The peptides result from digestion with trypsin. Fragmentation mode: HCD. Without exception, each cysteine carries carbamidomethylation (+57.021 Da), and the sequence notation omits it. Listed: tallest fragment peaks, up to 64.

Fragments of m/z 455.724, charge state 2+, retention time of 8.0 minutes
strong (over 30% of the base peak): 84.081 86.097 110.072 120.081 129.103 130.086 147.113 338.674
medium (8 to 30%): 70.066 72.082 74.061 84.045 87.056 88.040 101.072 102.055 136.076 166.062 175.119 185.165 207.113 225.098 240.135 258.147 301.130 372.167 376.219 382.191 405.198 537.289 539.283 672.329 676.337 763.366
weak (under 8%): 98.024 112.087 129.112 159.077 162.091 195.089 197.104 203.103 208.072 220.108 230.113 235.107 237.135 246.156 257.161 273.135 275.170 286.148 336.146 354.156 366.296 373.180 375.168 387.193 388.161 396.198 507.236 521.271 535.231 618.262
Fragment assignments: 147.113 -> y1+, 275.170 -> y2+, 376.219 -> y3+, 539.283 -> y4+, 676.337 -> y5+, 338.674 -> y5++, 763.366 -> y6+, 382.191 -> y6++, 235.107 -> b2+, 372.167 -> b3+, 535.231 -> b4+, 129.103 -> y1-H2O+, 130.086 -> y1-NH3+, 257.161 -> y2-H2O+, 258.147 -> y2-NH3+, 521.271 -> y4-H2O+, 373.180 -> y6-H2O++, 354.156 -> b3-H2O+, 618.262 -> b5-H2O+, 207.113 -> a2+, 507.236 -> a4+, 197.104 -> internal SH-CO, 225.098 -> internal SH, 230.113 -> internal TQ, 273.135 -> internal HY-CO, 301.130 -> internal HY, 388.161 -> internal SHY, 74.061 -> immonium T, 84.045 -> immonium Q-NH3, 84.081 -> immonium K-NH3, 101.072 -> immonium Q, 110.072 -> immonium H, 120.081 -> immonium F, 136.076 -> immonium Y
Candidate: FSHYTQK, 99%
Modified residues: none
Molecular formula: C42H59N11O12
Calculated monoisotopic mass: 909.4345 Da
Share of listed intensity explained: 71%
Cleavages seen: 6 of 6
Residues the ladder does not order: none